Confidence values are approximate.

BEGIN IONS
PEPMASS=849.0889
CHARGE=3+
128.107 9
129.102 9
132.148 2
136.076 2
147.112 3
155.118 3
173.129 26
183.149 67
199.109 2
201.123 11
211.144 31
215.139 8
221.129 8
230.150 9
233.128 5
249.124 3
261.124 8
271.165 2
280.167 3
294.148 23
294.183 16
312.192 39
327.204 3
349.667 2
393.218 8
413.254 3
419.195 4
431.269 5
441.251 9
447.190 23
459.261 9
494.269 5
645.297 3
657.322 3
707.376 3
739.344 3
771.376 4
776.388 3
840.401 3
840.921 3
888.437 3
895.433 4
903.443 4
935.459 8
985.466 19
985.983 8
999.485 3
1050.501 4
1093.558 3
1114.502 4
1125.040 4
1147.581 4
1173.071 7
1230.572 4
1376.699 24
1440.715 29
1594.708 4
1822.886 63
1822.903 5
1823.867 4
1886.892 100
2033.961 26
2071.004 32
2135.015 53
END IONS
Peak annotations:
129.102  y1-H2O
136.076  imm. Y
147.112  y1
173.129  a2
201.123  b2
230.150  y2-CH4SO
280.167  b3-H2O
294.148  y2
294.183  int(TPI-H2O)
312.192  int(TPI)
327.204  int(PTK)
393.218  y3
447.190  int(PYGE)
459.261  int(PITF)
494.269  y4
657.322  y5
707.376  b13-H2O^2+
771.376  y6
895.433  y15^2+
999.485  y8
1114.502  y9
1173.071  y20^2+
1440.715  y12
1822.886  y16-CH4SO
1886.892  y16
2033.961  y17
2071.004  y18-CH4SO
2135.015  y18
Ranked matches: {"VTPITFPYGEPTKDDINYTVM[+15.9949]K": "confident, 99%"}
Modifications: oxidation on M21; Formula: C116H177N25O37S; Calculated monoisotopic mass: 2544.2458 Da; Share of listed intensity explained: 65%; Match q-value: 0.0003; Protein match: Large ribosomal subunit protein uL30m (LOC113494488, A0A7E5VK32); Location: 106-127; Taxon: Trichoplusia ni; Observed mass: 2544.245 Da; Order not shown by the fragments: V1-T2, P3-I4, Y8-E10, P11-K13, D15-I16

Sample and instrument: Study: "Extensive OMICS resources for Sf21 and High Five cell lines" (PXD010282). The study covers Spodoptera frugiperda and Trichoplusia ni. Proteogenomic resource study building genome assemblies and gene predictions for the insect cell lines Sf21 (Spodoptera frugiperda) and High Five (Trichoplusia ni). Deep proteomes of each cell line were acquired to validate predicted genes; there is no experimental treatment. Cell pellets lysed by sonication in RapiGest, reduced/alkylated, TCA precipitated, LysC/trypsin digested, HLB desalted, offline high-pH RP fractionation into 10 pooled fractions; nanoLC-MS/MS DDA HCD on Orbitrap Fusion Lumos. Proteins were cut into peptides with trypsin. Fragment peaks have been charge-reduced to 1+ wherever their charge could be determined.